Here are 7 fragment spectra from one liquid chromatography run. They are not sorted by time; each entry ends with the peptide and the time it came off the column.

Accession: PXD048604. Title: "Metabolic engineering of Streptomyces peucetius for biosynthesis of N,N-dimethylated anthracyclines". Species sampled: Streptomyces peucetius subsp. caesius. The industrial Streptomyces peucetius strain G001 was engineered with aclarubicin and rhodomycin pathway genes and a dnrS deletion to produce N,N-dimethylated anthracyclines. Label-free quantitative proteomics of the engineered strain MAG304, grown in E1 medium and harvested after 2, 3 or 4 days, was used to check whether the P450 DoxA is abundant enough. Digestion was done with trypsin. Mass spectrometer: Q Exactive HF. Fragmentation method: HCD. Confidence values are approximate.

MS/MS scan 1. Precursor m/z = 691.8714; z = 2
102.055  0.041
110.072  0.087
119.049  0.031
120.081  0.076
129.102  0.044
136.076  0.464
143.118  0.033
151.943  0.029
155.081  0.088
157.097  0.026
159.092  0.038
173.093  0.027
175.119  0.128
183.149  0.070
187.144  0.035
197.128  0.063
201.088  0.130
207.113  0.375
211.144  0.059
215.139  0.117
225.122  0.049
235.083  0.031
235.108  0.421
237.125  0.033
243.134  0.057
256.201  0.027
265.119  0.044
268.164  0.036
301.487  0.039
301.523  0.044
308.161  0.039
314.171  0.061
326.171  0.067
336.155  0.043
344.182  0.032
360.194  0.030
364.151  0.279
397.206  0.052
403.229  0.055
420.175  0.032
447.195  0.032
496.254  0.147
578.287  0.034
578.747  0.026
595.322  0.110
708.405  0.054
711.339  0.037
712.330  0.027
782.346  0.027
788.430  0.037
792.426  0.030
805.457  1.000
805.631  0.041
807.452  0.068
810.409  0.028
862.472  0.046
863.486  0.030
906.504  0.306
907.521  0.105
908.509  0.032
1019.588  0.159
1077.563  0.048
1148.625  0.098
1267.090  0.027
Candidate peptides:
1. YAELTPIVGTYR	very strong
Fragment ions: 102.06 -> immonium E, 129.10 -> internal VG-CO, 136.08 -> immonium Y, 157.10 -> internal VG, 173.09 -> internal AE-CO, 175.12 -> y1+, 183.15 -> internal PI-CO, 187.14 -> internal LT-CO, 197.13 -> internal LT-H2O, 201.09 -> internal AE, 207.11 -> a2+, 211.14 -> internal PI, 215.14 -> internal LT, 225.12 -> internal EL-H2O, 235.11 -> b2+, 237.13 -> internal TY-CO, 243.13 -> internal EL, 265.12 -> internal TY, 314.17 -> internal AEL, 326.17 -> internal ELT-H2O, 336.16 -> a3+, 344.18 -> internal ELT, 364.15 -> b3+, 403.23 -> y7++, 496.25 -> y4+, 578.29 -> b5+, 595.32 -> y5+, 708.41 -> y6+, 805.46 -> y7+, 906.50 -> y8+, 1019.59 -> y9+, 1148.63 -> y10+
tR = 46.5 min

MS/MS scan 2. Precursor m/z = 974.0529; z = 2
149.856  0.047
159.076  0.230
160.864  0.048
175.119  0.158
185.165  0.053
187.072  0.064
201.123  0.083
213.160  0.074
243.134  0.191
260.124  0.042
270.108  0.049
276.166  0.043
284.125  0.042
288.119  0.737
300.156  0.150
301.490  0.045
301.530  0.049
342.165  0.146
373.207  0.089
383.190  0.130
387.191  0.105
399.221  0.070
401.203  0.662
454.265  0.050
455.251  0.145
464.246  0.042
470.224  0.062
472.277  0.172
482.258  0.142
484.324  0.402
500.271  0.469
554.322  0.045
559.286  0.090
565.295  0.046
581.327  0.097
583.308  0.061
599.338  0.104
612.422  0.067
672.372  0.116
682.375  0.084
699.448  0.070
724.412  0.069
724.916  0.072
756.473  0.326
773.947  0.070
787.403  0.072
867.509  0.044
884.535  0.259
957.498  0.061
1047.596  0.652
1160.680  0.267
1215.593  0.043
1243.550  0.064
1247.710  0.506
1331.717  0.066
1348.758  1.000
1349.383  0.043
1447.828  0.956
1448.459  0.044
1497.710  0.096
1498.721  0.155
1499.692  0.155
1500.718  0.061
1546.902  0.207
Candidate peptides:
1. TGELVVTSLYQGSKPLVR	very strong
Fragment ions: 159.08 -> b2+, 175.12 -> y1+, 185.17 -> internal LV-CO, 187.07 -> internal GE, 201.12 -> internal VT, 213.16 -> internal LV, 243.13 -> internal EL, 260.12 -> a3+, 270.11 -> b3-H2O+, 288.12 -> b3+, 300.16 -> internal GEL, 373.21 -> a4+, 383.19 -> b4-H2O+, 399.22 -> internal GELV, 401.20 -> b4+, 472.28 -> a5+, 482.26 -> b5-H2O+, 484.32 -> y4+, 500.27 -> b5+, 581.33 -> b6-H2O+, 599.34 -> b6+, 612.42 -> y5+, 682.38 -> b7-H2O+, 699.45 -> y6+, 724.41 -> y13++, 724.92 -> y13++ M+1, 756.47 -> y7+, 773.95 -> y14++, 867.51 -> y8-NH3+, 884.54 -> y8+, 1047.60 -> y9+, 1160.68 -> y10+, 1247.71 -> y11+, 1348.76 -> y12+, 1447.83 -> y13+, 1546.90 -> y14+
Apparently also in the isolation window: TKAPANPTVVAADAIPADQEGLDIGPETR (3+), giving 276.17 -> y2+, 559.29 -> y5+, 672.37 -> y6+, 957.50 -> y9+, 1497.71 -> y14+
tR = 48.8 min

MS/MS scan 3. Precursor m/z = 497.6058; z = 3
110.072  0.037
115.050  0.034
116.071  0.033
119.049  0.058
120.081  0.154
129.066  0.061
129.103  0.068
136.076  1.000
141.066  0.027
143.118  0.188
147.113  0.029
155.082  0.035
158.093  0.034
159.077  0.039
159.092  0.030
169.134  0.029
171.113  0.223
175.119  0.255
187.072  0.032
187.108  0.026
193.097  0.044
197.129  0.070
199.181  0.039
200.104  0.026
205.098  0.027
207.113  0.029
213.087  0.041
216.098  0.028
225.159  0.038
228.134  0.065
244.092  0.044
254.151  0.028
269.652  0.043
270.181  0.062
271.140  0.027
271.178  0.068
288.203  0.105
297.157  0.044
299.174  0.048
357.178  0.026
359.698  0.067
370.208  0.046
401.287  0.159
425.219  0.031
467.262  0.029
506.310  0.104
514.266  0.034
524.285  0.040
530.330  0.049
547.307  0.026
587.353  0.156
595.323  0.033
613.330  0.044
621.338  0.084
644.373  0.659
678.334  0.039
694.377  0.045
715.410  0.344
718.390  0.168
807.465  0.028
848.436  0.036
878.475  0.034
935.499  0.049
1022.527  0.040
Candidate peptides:
1. VAVAGASGYAGGELLR	strong
2. VAVAGASGYAGGEILR	very weak
These differ only by I and L, which have the same mass.
Fragment ions, assuming the first: 115.05 -> internal GG, 129.07 -> internal AG, 136.08 -> immonium Y, 141.07 -> internal AS-H2O, 143.12 -> a2+, 158.09 -> y1-NH3+, 159.08 -> internal AS, 171.11 -> b2+, 175.12 -> y1+, 187.07 -> internal GE, 200.10 -> internal AGA, 216.10 -> internal GAS, 228.13 -> internal VAG, 244.09 -> internal GGE, 270.18 -> b3+, 271.18 -> y2-NH3+, 288.20 -> y2+, 299.17 -> internal AVAG, 357.18 -> internal GGEL, 401.29 -> y3+, 530.33 -> y4+, 587.35 -> y5+, 595.32 -> b8-H2O+, 613.33 -> b8+, 644.37 -> y6+, 715.41 -> y7+, 878.48 -> y8+, 935.50 -> y9+, 1022.53 -> y10+
tR = 42.0 min

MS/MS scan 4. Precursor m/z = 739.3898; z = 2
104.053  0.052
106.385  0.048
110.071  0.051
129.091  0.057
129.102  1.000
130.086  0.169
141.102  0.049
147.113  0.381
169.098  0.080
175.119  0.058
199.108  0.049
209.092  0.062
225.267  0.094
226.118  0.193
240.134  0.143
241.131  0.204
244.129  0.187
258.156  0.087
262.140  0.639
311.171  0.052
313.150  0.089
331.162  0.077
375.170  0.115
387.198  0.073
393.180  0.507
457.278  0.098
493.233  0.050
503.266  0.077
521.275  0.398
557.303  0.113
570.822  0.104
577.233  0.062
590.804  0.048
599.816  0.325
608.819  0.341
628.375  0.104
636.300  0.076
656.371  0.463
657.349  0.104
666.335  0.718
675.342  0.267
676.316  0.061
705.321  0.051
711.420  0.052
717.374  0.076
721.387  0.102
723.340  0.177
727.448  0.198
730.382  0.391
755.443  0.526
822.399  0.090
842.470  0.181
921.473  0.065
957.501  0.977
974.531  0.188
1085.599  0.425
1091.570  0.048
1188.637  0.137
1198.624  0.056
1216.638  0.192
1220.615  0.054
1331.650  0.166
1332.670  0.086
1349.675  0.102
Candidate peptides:
1. TREGLVVSDKMDK	very strong
Fragment ions: 104.05 -> immonium M, 129.10 -> y1-H2O+, 130.09 -> y1-NH3+, 147.11 -> y1+, 241.13 -> b2-NH3+, 244.13 -> y2-H2O+, 258.16 -> b2+, 262.14 -> y2+, 313.15 -> internal SDK-H2O, 331.16 -> internal SDK, 375.17 -> y3-H2O+, 387.20 -> b3+, 393.18 -> y3+, 503.27 -> y4-H2O+, 521.28 -> y4+, 557.30 -> b5+, 599.82 -> b11-H2O++, 608.82 -> b11++, 628.38 -> a6+, 636.30 -> y5+, 656.37 -> b6+, 666.34 -> b12++, 705.32 -> y6-H2O+, 723.34 -> y6+, 727.45 -> a7+, 730.38 -> prec-H2O++, 755.44 -> b7+, 822.40 -> y7+, 842.47 -> b8+, 921.47 -> y8+, 957.50 -> b9+, 1085.60 -> b10+, 1091.57 -> y10+, 1188.64 -> a11+, 1198.62 -> b11-H2O+, 1216.64 -> b11+, 1220.62 -> y11+, 1331.65 -> b12+
tR = 24.6 min

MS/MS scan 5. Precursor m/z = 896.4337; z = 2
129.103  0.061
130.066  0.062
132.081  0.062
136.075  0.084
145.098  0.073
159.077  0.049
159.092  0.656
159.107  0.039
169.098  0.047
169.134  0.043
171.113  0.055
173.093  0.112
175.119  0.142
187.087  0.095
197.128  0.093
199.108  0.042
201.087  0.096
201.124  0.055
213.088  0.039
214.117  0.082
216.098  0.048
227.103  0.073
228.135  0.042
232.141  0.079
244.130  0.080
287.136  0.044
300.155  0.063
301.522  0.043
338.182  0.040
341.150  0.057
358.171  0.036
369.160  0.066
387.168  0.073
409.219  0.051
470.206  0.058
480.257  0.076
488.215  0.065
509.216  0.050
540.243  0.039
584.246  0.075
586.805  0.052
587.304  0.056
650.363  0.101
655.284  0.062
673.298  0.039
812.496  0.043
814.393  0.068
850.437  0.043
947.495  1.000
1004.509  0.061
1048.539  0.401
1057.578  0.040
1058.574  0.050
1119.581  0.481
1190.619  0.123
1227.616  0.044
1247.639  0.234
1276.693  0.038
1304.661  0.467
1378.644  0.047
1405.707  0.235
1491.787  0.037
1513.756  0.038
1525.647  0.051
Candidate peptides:
1. EAWTGGAATPAEAVAAYR	strong
Fragment ions: 136.08 -> immonium Y, 159.08 -> internal TG, 159.09 -> immonium W, 169.10 -> internal PA, 171.11 -> internal AV, 173.09 -> a2+, 175.12 -> y1+, 199.11 -> internal TP, 201.09 -> b2+, 216.10 -> internal TGG, 244.13 -> internal AAT, 287.14 -> internal TGGA, 300.16 -> internal EAV, 338.18 -> y2+, 369.16 -> b3-H2O+, 387.17 -> b3+, 409.22 -> y3+, 470.21 -> b4-H2O+, 480.26 -> y4+, 488.22 -> b4+, 584.25 -> b6-H2O+, 586.81 -> y12-H2O++, 587.30 -> y12-NH3++, 650.36 -> y6+, 655.28 -> b7-H2O+, 673.30 -> b7+, 850.44 -> y8+, 947.50 -> y9+, 1048.54 -> y10+, 1119.58 -> y11+, 1190.62 -> y12+, 1247.64 -> y13+, 1304.66 -> y14+, 1405.71 -> y15+
tR = 45.4 min

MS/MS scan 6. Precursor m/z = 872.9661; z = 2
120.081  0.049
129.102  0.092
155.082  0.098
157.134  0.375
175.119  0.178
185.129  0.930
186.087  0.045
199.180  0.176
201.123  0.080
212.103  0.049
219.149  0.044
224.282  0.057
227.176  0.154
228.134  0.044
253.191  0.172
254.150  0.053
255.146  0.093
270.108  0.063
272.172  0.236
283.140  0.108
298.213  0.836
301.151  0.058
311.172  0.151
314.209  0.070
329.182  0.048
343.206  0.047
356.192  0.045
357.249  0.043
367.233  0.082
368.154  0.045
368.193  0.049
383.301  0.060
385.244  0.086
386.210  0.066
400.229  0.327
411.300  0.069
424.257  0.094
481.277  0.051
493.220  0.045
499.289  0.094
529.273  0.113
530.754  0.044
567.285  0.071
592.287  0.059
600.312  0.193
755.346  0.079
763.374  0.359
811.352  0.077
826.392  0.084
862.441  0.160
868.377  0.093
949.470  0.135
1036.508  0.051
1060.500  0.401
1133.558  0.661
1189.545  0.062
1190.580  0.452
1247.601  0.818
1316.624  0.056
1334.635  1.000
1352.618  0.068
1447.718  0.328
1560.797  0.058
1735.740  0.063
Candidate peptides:
1. AIILSGGPSSVYAEGAPR	very strong
Fragment ions: 155.08 -> internal GP, 157.13 -> a2+, 175.12 -> y1+, 185.13 -> b2+, 199.18 -> internal II-CO, 201.12 -> internal LS, 212.10 -> internal GGP, 227.18 -> internal II, 255.15 -> y2-NH3+, 272.17 -> y2+, 298.21 -> b3+, 314.21 -> internal ILS, 343.21 -> y3+, 383.30 -> a4+, 400.23 -> y4+, 411.30 -> b4+, 529.27 -> y5+, 567.29 -> y11++, 600.31 -> y6+, 763.37 -> y7+, 862.44 -> y8+, 949.47 -> y9+, 1036.51 -> y10+, 1133.56 -> y11+, 1190.58 -> y12+, 1247.60 -> y13+, 1316.62 -> y14-H2O+, 1334.64 -> y14+, 1447.72 -> y15+, 1560.80 -> y16+
Apparently also in the isolation window: ATQAGGAVLLGGPGDYEPHAYVC[Carbamidomethyl]SAR (3+), giving 301.15 -> b3+, 493.22 -> y4+, 592.29 -> y5+, 755.35 -> y6+, 826.39 -> y7+, 1060.50 -> y9+, 1189.55 -> y10+, 1735.74 -> y16+
tR = 45.0 min

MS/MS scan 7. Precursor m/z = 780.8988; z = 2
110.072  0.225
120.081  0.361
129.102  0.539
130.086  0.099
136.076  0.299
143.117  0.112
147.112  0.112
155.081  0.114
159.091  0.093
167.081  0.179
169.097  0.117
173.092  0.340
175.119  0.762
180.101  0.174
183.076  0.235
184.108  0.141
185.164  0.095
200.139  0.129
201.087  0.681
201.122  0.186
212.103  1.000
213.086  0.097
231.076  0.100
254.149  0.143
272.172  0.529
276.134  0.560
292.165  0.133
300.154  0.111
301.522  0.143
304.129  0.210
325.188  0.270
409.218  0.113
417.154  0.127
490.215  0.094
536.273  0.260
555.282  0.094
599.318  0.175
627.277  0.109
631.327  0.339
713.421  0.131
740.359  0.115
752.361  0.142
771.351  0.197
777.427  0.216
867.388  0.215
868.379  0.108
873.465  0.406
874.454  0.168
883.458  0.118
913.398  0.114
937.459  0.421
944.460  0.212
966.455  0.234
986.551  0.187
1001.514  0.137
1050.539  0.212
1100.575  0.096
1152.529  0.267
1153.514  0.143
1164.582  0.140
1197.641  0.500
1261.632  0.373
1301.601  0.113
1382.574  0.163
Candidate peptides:
1. EAVPNIC[Carbamidomethyl]TQM[Oxidation]LLR	very strong
Fragment ions: 173.09 -> a2+, 175.12 -> y1+, 183.08 -> b2-H2O+, 201.09 -> b2+, 300.15 -> b3+, 325.19 -> internal PNI, 599.32 -> y10-CH4SO++, 631.33 -> y10++, 777.43 -> y6+, 867.39 -> b8-H2O+, 868.38 -> b8-NH3+, 873.47 -> y7-CH4SO+, 937.46 -> y7+, 1050.54 -> y8+, 1164.58 -> y9+, 1197.64 -> y10-CH4SO+, 1261.63 -> y10+
tR = 46.1 min